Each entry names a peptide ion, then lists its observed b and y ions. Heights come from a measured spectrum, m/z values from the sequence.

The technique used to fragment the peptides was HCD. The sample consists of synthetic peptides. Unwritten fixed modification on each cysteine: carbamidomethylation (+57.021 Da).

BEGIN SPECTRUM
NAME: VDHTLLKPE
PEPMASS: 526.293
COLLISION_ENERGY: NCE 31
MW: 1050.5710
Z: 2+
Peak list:
215.103|300 (b2)
245.113|10000 (y2)
352.162|1899 (b3)
373.208|1200 (y3)
419.245|5000 (y7²⁺)
452.766|700 (b8²⁺)
453.209|1300 (b4)
476.759|1899 (y8²⁺)
486.292|600 (y4)
566.293|1700 (b5)
599.376|800 (y5)
679.377|1899 (b6)
700.424|1400 (y6)
807.472|600 (b7)
END SPECTRUM

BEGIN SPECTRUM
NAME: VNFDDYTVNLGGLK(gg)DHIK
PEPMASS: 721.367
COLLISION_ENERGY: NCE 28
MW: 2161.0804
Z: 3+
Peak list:
147.113|1200 (y1)
214.119|7402 (b2)
260.197|700 (y2)
361.187|700 (b3)
397.256|1000 (y3)
434.256|500 (y6²⁺)
462.767|400 (y7²⁺)
476.214|500 (b4)
491.277|700 (y8²⁺)
512.283|1300 (y4)
547.819|900 (y9²⁺)
604.841|1400 (y10²⁺)
654.375|700 (y11²⁺)
704.899|3799 (y12²⁺)
754.421|1300 (y5)
786.431|2500 (y13²⁺)
843.944|4199 (y14²⁺)
855.352|600 (b7)
867.505|500 (y6)
901.458|6201 (y15²⁺)
924.526|1801 (y7)
974.992|10000 (y16²⁺)
981.548|7202 (y8)
1032.013|3501 (y17²⁺)
1094.632|2000 (y9)
1208.675|4199 (y10)
1307.743|1200 (y11)
1408.791|900 (y12)
END SPECTRUM

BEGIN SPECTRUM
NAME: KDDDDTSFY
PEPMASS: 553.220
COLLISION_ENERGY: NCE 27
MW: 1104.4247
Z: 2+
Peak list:
182.081|10000 (y1)
244.129|300 (b2)
329.150|2700 (y2)
359.156|200 (b3)
474.183|600 (b4)
589.210|800 (b5)
690.258|1000 (b6)
777.290|5898 (b7)
924.358|6602 (b8)
END SPECTRUM

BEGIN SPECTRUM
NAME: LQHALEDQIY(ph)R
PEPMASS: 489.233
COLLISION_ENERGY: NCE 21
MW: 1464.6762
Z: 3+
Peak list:
175.119|400 (y1)
242.150|400 (b2)
266.120|1000 (y3²⁺)
282.169|400 (b5²⁺)
330.149|1200 (y4²⁺)
346.690|1700 (b6²⁺)
379.209|500 (b3)
387.663|1801 (y5²⁺)
404.203|3501 (b7²⁺)
418.149|10000 (y2)
450.246|900 (b4)
452.184|400 (y6²⁺)
468.233|4900 (b8²⁺)
508.726|100 (y7²⁺)
524.775|900 (b9²⁺)
531.233|8101 (y3)
544.245|100 (y8²⁺)
563.330|1899 (b5)
612.774|1100 (y9²⁺)
659.291|1400 (y4)
676.803|300 (y10²⁺)
692.373|2400 (b6)
774.318|1600 (y5)
807.400|1899 (b7)
903.361|400 (y6)
935.458|3601 (b8)
END SPECTRUM

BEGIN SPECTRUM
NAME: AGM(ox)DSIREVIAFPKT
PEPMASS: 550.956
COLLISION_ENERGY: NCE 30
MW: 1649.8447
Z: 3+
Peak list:
120.066|1000 (y1)
129.066|1801 (b2)
248.160|1400 (y2)
276.101|1200 (b3)
338.705|400 (y6²⁺)
345.213|10000 (y3)
374.176|400 (b7²⁺)
391.128|600 (b4)
438.698|3101 (b8²⁺)
478.160|100 (b5)
488.232|1899 (b9²⁺)
492.282|2500 (y4)
530.811|1100 (y9²⁺)
544.774|1200 (b10²⁺)
563.319|3799 (y5)
580.292|800 (b11²⁺)
587.353|1000 (y10²⁺)
630.869|2600 (y11²⁺)
676.403|3201 (y6)
688.383|7202 (y12²⁺)
747.345|400 (b7)
761.900|2700 (y13²⁺)
775.471|400 (y7)
790.411|5000 (y14²⁺)
876.388|1700 (b8)
975.456|2300 (b9)
1088.541|600 (b10)
1159.578|1100 (b11)
1306.646|200 (b12)
END SPECTRUM